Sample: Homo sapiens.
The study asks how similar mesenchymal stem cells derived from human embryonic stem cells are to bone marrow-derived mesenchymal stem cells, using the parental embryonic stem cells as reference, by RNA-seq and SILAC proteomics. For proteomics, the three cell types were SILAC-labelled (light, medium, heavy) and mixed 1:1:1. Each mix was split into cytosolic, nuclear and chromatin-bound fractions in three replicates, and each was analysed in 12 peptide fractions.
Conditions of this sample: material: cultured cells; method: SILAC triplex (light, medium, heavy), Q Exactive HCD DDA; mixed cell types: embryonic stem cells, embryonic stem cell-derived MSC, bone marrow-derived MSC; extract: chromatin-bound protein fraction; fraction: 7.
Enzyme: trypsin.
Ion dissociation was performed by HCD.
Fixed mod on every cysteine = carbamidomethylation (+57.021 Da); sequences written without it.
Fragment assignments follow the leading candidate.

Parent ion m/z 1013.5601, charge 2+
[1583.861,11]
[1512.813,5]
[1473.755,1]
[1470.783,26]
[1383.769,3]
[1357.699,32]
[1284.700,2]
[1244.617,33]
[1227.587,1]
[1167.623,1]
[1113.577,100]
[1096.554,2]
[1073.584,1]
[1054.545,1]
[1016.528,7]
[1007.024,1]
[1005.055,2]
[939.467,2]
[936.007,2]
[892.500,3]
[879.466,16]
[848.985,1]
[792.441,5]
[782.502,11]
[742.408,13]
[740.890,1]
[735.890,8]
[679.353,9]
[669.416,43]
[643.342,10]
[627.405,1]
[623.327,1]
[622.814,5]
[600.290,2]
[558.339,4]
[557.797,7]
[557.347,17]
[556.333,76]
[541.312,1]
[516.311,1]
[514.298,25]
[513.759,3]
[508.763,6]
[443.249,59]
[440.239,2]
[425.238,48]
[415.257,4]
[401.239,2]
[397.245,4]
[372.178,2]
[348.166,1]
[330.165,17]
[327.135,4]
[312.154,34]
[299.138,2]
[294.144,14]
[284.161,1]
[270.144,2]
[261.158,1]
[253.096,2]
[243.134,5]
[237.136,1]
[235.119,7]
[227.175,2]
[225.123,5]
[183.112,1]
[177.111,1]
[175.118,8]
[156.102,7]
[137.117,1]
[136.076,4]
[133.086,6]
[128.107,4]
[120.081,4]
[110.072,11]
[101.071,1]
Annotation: 110.072 = Imm-H, 128.107 = a1, 156.102 = b1, 175.118 = y1, 225.123 = b2-H2O, 227.175 = internal-LI, 235.119 = internal-PH, 237.136 = internal-HV, 243.134 = b2, 312.154 = b3-H2O, 330.165 = b3, 372.178 = internal-PHH, 401.239 = internal-SSLI, 415.257 = a4, 425.238 = b4-H2O, 443.249 = b4, 508.763 = y8++, 514.298 = y4, 556.333 = b5, 600.290 = internal-PHHVE, 622.814 = y10++, 643.342 = y5, 669.416 = b6, 679.353 = y11++, 735.890 = y12++, 742.408 = y6, 782.502 = b7, 792.441 = y13++, 848.985 = y14++, 879.466 = y7, 892.500 = y15++, 936.007 = y16++, 1005.055 = p-NH3++, 1016.528 = y8, 1096.554 = y9-NH3, 1113.577 = y9, 1227.587 = y10-NH3, 1244.617 = y10, 1284.700 = b11, 1357.699 = y11, 1383.769 = b12, 1470.783 = y12, 1512.813 = b13, 1583.861 = y13
Likeliest peptide: [Acetyl]-LSSLIILMPHHVEPLER
ID confidence: 99%
Elemental formula: C92H152N24O25S
Calculated mass: 2025.1081 Da
Intensity explained: 88%
Precursor neutral mass: 2025.106 Da